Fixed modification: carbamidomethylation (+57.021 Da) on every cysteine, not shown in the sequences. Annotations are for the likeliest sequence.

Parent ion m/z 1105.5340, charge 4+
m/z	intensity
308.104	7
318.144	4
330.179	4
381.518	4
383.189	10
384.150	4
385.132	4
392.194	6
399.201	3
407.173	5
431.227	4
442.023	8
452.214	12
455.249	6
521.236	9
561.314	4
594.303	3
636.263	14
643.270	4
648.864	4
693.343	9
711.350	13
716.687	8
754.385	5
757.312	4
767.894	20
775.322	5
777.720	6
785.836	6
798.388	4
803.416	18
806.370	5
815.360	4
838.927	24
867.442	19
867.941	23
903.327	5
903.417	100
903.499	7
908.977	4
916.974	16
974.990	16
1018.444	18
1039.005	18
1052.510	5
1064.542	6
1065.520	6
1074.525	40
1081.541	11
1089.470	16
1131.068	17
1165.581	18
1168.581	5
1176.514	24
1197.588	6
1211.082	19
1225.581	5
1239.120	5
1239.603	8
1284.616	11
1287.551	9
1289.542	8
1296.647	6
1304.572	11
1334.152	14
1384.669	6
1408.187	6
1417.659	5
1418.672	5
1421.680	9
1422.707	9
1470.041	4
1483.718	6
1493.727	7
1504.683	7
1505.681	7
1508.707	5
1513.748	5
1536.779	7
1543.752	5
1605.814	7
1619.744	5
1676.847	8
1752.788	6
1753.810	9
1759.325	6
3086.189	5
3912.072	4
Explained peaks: y3 +MNK = 392.194, y4 +E = 521.236, y5 +D = 636.263, y7 +GL = 806.370, y8 +P = 903.417, y8^2 = 452.214, y9 +D = 1018.444, y10 +A = 1089.470, y11 +S = 1176.514, y12 +Q = 1304.572, y13 +L = 1417.659, y14 +S = 1504.683, y16 +FT = 1752.788, b12 = 1421.680, b12^2 = 711.350, b13^2 +L = 767.894, b14 +A = 1605.814, b14^2 = 803.416, b15 +A = 1676.847, b15^2 = 838.927, b16^2 +G = 867.442, b17^2 +V = 916.974, b19^2 +DE = 1039.005, b20^2 +A = 1074.525, b20^3 = 716.687, b21^2 +L = 1131.068, b21^3 = 754.385, b22^2 +C = 1211.082, b23^2 +F = 1284.616, b24^2 +V = 1334.152, y12-NH3 = 1287.551, b20-H2O^2 = 1065.520, int(CF) = 308.104, int(DPGL) = 383.189, int(CFV) = 407.173, int(PGLDEM) = 643.270, b16^2+i = 867.941, y13+i = 1418.672, y14+i = 1505.681
Proposed sequence: IVHNESELDREVLAAGVDEALCFVFTSLQSADPGLDEMNK (high)
PTMs: only the fixed ones; Calculated mass: 4418.1046 Da; Mass error: +0.5 ppm; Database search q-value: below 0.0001; Taxon: Sparus aurata; Observed mass: 4418.107 Da; Order taken from the database: I1-V12, D18-E19, F25-T26, G34-L35, M38-K40

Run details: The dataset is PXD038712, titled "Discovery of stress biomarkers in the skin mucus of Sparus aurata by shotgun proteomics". organism=Sparus aurata. Sample details: material: skin mucus; treatment: hypoxia. The sample was digested using trypsin. Recorded on Q Exactive.